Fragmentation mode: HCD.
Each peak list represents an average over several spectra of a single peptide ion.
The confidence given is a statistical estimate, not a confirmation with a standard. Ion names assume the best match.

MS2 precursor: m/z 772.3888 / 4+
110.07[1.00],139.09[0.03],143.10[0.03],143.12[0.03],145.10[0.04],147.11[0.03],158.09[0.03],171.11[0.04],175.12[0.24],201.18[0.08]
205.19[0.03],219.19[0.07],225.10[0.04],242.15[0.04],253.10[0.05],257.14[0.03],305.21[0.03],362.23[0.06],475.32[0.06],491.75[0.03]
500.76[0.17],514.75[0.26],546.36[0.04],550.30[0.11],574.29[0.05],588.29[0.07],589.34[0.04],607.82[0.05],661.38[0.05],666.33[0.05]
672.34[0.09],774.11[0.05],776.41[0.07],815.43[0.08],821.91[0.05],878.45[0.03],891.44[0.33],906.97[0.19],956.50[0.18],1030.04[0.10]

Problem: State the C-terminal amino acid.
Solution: The residue is arginine (R).

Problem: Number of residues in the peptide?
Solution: Residue count: 25.

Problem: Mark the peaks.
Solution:
175.12  y_1
589.34  y_5
815.43  y_7
550.30  y_9 2+
607.82  y_10 2+
672.34  y_11 2+
821.91  y_14 2+
878.45  y_15 2+
906.97  y_16 2+
956.50  y_17 2+
1030.04  y_18 2+
362.23  b_1
475.32  b_2
546.36  b_3
661.38  b_4
776.41  b_5
891.44  b_6
514.75  b_7 2+
588.29  b_8 2+
666.33  b_10 2+
158.09  y_1-NH3
143.12  int. GL-CO
171.11  int. GL
225.10  int. DH-CO
242.15  int. GLA
253.10  int. DH
110.07  H immonium
305.21  cleaved tag

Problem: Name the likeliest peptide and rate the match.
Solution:
1. [+304.2054]-GLADDDHFVGLAIDEDRQPELTAER (confidence 99%)

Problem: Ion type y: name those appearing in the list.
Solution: y1, y5, y7, y9, y10, y11, y14, y15, y16, y17 and y18.

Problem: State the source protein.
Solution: Flavodoxin 1 (fldA, P61949), residues 132 to 156.